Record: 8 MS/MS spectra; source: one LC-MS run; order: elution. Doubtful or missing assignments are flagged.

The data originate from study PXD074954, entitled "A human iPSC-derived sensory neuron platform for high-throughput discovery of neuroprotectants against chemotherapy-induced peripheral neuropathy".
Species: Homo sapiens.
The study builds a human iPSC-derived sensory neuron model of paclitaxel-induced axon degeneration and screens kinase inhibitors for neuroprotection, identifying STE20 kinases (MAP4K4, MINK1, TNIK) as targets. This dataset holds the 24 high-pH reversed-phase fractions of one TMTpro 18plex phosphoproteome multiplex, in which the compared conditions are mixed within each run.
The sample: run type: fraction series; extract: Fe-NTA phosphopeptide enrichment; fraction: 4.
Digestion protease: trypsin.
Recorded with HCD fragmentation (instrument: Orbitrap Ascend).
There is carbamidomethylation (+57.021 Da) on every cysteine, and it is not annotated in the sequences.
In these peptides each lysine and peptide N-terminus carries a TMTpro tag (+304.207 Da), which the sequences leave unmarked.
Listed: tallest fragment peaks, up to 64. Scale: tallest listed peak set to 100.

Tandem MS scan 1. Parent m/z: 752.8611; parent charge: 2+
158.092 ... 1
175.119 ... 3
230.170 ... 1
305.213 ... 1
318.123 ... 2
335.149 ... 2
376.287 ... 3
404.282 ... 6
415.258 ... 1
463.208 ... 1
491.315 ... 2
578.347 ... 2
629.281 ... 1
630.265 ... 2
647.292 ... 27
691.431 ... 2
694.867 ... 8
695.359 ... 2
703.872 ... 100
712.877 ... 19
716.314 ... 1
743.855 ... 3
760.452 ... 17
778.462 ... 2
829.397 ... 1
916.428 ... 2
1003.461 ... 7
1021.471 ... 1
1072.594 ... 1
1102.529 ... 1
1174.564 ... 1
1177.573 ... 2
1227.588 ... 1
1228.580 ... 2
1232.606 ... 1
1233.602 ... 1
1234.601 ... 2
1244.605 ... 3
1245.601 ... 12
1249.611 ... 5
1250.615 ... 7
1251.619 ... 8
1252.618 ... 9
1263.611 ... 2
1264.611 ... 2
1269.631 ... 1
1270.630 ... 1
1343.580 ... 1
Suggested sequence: VSSLS[+79.9663]PSQCR - 98%
Mass error: -0.1 ppm
Bond coverage: 8 of 9
Fragment assignments: 175.119 is y1, 335.149 is y2, 463.208 is y3, 647.292 is y5, 404.282 is b1, 491.315 is b2, 578.347 is b3, 691.431 is b4, 158.092 is y1-NH3, 318.123 is y2-NH3, 629.281 is y5-H2O, 630.265 is y5-NH3, 716.314 is y6-H3PO4, 829.397 is y7-H3PO4, 916.428 is y8-H3PO4, 1003.461 is y9-H3PO4, 760.452 is b5-H3PO4, 1072.594 is b8-H3PO4, 376.287 is a1, 703.872 is parent-H3PO4²⁺, 743.855 is parent-H2O²⁺, 305.213 is cleaved tag

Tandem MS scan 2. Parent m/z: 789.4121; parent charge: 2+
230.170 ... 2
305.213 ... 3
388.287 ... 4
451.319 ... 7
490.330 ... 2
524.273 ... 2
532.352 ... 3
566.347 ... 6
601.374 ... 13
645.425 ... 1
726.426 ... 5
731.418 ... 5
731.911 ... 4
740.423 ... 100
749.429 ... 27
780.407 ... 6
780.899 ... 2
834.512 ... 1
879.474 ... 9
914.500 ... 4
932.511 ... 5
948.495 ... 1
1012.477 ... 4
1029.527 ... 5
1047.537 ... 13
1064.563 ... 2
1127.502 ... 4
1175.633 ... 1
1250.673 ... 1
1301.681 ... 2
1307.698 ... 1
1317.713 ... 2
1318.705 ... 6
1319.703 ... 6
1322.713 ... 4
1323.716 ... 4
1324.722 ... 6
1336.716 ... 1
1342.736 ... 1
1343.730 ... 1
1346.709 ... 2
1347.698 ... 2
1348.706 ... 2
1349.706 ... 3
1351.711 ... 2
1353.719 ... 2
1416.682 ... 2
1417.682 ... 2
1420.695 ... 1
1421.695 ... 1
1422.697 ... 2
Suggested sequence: ARS[+79.9663]PTDDK - 98%
Mass error: -0.7 ppm
Bond coverage: 4 of 7
Fragment assignments: 451.319 is y1, 566.347 is y2, 879.474 is y5, 532.352 is b2, 1012.477 is b6, 1127.502 is b7, 948.495 is y6-H3PO4, 601.374 is b3-H3PO4, 914.500 is b6-H3PO4, 1029.527 is b7-H3PO4, 740.423 is parent-H3PO4²⁺, 780.407 is parent-H2O²⁺, 780.899 is parent-NH3²⁺, 305.213 is cleaved tag

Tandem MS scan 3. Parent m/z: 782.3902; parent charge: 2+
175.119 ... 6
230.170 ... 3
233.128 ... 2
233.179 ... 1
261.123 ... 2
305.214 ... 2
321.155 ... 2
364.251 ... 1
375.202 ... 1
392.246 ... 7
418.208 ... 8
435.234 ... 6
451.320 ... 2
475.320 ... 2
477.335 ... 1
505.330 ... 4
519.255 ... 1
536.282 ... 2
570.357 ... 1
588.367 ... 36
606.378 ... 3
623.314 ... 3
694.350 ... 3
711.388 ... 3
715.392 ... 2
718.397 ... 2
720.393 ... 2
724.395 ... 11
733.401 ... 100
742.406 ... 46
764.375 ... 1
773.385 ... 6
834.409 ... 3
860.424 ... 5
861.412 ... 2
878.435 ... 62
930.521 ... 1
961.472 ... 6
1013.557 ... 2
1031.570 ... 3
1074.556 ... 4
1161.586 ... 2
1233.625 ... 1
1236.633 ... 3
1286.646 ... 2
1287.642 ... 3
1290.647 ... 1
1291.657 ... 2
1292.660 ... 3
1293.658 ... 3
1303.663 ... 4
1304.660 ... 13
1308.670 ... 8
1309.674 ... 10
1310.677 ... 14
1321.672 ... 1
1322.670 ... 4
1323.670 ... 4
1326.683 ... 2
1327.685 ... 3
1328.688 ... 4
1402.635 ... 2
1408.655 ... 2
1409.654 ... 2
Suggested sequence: SLT[+79.9663]PSASTPYR - 99%
Mass error: -0.5 ppm
Bond coverage: 8 of 10
Fragment assignments: 175.119 is y1, 435.234 is y3, 536.282 is y4, 623.314 is y5, 694.350 is y6, 878.435 is y8, 392.246 is b1, 505.330 is b2, 321.155 is y2-NH3, 418.208 is y3-NH3, 519.255 is y4-NH3, 860.424 is y8-H2O, 861.412 is y8-NH3, 961.472 is y9-H3PO4, 1074.556 is y10-H3PO4, 588.367 is b3-H3PO4, 930.521 is b7-H3PO4, 1031.570 is b8-H3PO4, 364.251 is a1, 477.335 is a2, 733.401 is parent-H3PO4²⁺, 773.385 is parent-H2O²⁺, 233.128 is internal PY-CO, 261.123 is internal PY, 305.214 is cleaved tag

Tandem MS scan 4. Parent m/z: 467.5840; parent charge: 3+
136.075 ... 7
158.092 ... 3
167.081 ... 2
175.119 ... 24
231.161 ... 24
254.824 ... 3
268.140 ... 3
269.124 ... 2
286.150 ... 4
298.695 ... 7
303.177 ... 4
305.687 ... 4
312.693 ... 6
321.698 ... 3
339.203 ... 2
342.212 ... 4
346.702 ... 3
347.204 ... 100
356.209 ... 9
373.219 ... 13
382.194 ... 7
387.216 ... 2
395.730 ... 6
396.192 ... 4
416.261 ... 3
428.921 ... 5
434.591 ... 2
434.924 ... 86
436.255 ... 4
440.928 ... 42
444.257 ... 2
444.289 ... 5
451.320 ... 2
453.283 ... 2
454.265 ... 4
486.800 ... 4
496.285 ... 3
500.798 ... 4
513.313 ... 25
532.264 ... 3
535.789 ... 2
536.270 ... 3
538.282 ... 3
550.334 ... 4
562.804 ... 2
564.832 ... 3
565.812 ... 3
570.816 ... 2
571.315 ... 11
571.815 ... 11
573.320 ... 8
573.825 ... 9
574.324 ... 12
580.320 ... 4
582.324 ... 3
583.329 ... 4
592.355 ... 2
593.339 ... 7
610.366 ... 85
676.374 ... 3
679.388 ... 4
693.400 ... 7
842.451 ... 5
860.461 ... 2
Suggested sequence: RYS[+79.9663]PPIQR - 99%
Mass error: +0.3 ppm
Bond coverage: 7 of 7
Fragment assignments: 175.119 is y1, 303.177 is y2, 416.261 is y3, 513.313 is y4, 610.366 is y5, 305.687 is y5²⁺, 231.161 is b1²⁺, 312.693 is b2²⁺, 396.192 is b3²⁺, 158.092 is y1-NH3, 286.150 is y2-NH3, 496.285 is y4-NH3, 593.339 is y5-NH3, 679.388 is y6-H3PO4, 842.451 is y7-H3PO4, 693.400 is b3-H3PO4, 347.204 is b3-H3PO4²⁺, 395.730 is b4-H3PO4²⁺, 444.257 is b5-H3PO4²⁺, 500.798 is b6-H3PO4²⁺, 564.832 is b7-H3PO4²⁺, 434.924 is parent-H3PO4³⁺, 339.203 is internal PIQ, 436.255 is internal PPIQ, 136.075 is Y immonium

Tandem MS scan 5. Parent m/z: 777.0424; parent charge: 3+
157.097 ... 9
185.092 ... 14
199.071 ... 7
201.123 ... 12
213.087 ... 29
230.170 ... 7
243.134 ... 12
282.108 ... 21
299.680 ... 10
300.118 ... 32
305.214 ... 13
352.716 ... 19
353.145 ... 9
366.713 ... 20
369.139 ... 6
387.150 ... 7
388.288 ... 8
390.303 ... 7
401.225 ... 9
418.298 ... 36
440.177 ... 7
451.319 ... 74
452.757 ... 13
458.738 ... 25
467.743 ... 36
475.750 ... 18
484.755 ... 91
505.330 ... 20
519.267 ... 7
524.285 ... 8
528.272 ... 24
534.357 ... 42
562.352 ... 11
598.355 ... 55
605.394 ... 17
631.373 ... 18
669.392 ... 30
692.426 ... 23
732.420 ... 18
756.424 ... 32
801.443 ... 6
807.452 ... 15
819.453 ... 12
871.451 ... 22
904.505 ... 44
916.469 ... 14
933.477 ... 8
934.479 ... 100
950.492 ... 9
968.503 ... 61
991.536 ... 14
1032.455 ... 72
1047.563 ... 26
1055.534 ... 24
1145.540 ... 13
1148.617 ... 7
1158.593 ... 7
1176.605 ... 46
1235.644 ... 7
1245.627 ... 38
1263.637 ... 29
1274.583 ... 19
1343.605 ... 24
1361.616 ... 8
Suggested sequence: LSGS[+79.9663]TSDLESPDSAM[+15.9949]K - 80%; LSGST[+79.9663]SDLESPDSAM[+15.9949]K - 15%
Localization is not certain.
Fragment assignments (first sequence): 451.319 is y1, 598.355 is y2, 299.680 is y2²⁺, 669.392 is y3, 756.424 is y4, 871.451 is y5, 968.503 is y6, 484.755 is y6²⁺, 1055.534 is y7, 528.272 is y7²⁺, 418.298 is b1, 505.330 is b2, 562.352 is b3, 1032.455 is b7, 1145.540 is b8, 1274.583 is b9, 1361.616 is b10, 605.394 is y3-CH4SO, 692.426 is y4-CH4SO, 807.452 is y5-CH4SO, 904.505 is y6-CH4SO, 950.492 is y6-H2O, 452.757 is y6-CH4SO²⁺, 475.750 is y6-H2O²⁺, 991.536 is y7-CH4SO, 519.267 is y7-H2O²⁺, 631.373 is b4-H3PO4, 732.420 is b5-H3PO4, 819.453 is b6-H3PO4, 934.479 is b7-H3PO4, 1047.563 is b8-H3PO4, 1176.605 is b9-H3PO4, 1263.637 is b10-H3PO4, 1343.605 is b10-H2O, 390.303 is a1, 534.357 is a3, 157.097 is internal SP-CO, 185.092 is internal SP, 213.087 is internal PD, 243.134 is internal LE, 282.108 is internal SPD-H2O, 300.118 is internal SPD, 387.150 is internal SPDS, 305.214 is cleaved tag

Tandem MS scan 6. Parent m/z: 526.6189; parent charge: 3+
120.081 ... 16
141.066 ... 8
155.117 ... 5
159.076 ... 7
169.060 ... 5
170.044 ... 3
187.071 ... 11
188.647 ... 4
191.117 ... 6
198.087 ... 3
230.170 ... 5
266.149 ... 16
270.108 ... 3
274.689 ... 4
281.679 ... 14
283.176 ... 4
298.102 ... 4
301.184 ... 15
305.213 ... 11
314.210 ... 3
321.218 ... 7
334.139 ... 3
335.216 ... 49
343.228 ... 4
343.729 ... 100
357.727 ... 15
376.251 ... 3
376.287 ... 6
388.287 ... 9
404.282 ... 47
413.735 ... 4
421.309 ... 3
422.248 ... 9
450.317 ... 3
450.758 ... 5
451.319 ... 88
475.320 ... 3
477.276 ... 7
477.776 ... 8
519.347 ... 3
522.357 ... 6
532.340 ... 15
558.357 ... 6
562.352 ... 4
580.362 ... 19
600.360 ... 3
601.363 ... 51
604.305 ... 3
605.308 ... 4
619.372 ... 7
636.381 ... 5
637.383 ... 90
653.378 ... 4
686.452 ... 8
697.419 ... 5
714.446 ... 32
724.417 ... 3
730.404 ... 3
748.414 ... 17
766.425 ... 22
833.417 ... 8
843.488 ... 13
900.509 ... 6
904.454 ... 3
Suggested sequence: VQS[+79.9663]LEGEK - 99%
Mass error: -0.6 ppm
Bond coverage: 6 of 7
Fragment assignments: 451.319 is y1, 580.362 is y2, 637.383 is y3, 766.425 is y4, 404.282 is b1, 532.340 is b2, 562.352 is y2-H2O, 281.679 is y2-H2O²⁺, 619.372 is y3-H2O, 748.414 is y4-H2O, 601.363 is b3-H3PO4, 714.446 is b4-H3PO4, 843.488 is b5-H3PO4, 900.509 is b6-H3PO4, 376.287 is a1, 159.076 is internal EG-CO, 169.060 is internal EG-H2O, 187.071 is internal EG, 305.213 is cleaved tag

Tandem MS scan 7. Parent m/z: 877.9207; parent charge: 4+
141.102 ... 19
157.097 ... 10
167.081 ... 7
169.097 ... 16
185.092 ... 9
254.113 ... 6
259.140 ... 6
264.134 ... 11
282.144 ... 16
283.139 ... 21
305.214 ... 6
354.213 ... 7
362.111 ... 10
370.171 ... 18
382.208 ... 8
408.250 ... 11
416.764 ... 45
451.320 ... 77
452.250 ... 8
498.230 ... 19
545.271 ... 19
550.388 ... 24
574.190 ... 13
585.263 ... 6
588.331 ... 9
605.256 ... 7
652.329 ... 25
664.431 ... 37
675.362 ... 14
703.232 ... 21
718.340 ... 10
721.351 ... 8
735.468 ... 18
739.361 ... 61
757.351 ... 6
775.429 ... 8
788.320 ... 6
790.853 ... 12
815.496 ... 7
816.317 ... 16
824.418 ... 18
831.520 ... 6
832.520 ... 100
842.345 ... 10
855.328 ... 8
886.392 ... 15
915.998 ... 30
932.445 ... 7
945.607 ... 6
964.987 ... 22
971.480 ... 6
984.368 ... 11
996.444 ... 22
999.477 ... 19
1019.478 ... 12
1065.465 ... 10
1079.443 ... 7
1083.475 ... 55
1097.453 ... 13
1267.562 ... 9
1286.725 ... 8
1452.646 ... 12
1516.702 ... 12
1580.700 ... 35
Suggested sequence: M[+15.9949]AESPCSPSGQQPPSPPS[+79.9663]PDELPANVK - 95%
Mass error: -0.3 ppm
Bond coverage: 16 of 26
Fragment assignments: 451.320 is y1, 550.388 is y2, 664.431 is y3, 735.468 is y4, 832.520 is y5, 416.764 is y5²⁺, 945.607 is y6, 1286.725 is y9, 824.418 is y12²⁺, 964.987 is y15²⁺, 452.250 is b1, 652.329 is b3, 739.361 is b4, 996.444 is b6, 1083.475 is b7, 1267.562 is b9, 1452.646 is b11, 1580.700 is b12, 815.496 is y5-NH3, 408.250 is y5-NH3²⁺, 775.429 is y12-H3PO4²⁺, 915.998 is y15-H3PO4²⁺, 588.331 is b3-CH4SO, 675.362 is b4-CH4SO, 721.351 is b4-H2O, 932.445 is b6-CH4SO, 1019.478 is b7-CH4SO, 1065.465 is b7-H2O, 1516.702 is b12-CH4SO, 141.102 is internal PA-CO, 157.097 is internal SP-CO, 167.081 is internal SP-H2O, 169.097 is internal PA, 185.092 is internal SP, 264.134 is internal PPS-H2O, 282.144 is internal PPS, 283.139 is internal PAN, 362.111 is internal PPS[+79.9663], 370.171 is internal PSGQ, 382.208 is internal PANV, 498.230 is internal PSGQQ, 574.190 is internal PPS[+79.9663]PD, 703.232 is internal PPS[+79.9663]PDE, 305.214 is cleaved tag

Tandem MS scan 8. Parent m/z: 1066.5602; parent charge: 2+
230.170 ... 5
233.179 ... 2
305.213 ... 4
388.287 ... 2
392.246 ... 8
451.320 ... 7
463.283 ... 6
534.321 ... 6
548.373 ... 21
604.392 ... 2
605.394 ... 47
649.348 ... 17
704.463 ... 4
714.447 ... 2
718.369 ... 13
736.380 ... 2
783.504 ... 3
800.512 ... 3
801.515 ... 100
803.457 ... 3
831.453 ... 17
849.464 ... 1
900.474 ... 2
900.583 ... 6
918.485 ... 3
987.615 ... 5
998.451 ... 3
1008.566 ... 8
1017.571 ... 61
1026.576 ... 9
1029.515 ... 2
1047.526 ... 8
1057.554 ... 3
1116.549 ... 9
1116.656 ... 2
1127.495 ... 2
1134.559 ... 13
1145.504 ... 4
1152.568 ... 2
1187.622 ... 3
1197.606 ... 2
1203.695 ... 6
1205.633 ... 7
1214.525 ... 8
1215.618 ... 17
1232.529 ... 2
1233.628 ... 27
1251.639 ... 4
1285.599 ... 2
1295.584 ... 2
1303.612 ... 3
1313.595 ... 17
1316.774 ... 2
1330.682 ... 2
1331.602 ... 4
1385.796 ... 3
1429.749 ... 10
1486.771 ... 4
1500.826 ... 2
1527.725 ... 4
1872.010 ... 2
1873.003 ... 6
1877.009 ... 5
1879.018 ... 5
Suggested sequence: SAADS[+79.9663]ISESVPVGPK - 95%
Mass error: -0.0 ppm
Bond coverage: 14 of 14
Fragment assignments: 451.320 is y1, 548.373 is y2, 605.394 is y3, 704.463 is y4, 801.515 is y5, 900.583 is y6, 987.615 is y7, 1116.656 is y8, 1203.695 is y9, 1316.774 is y10, 392.246 is b1, 463.283 is b2, 534.321 is b3, 649.348 is b4, 1145.504 is b8, 1232.529 is b9, 1331.602 is b10, 1527.725 is b12, 1385.796 is y11-H3PO4, 1500.826 is y12-H3PO4, 718.369 is b5-H3PO4, 831.453 is b6-H3PO4, 918.485 is b7-H3PO4, 998.451 is b7-H2O, 1047.526 is b8-H3PO4, 1127.495 is b8-H2O, 1134.559 is b9-H3PO4, 1214.525 is b9-H2O, 1233.628 is b10-H3PO4, 1313.595 is b10-H2O, 1330.682 is b11-H3PO4, 1429.749 is b12-H3PO4, 1486.771 is b13-H3PO4, 1303.612 is a10, 1017.571 is parent-H3PO4²⁺, 1057.554 is parent-H2O²⁺, 305.213 is cleaved tag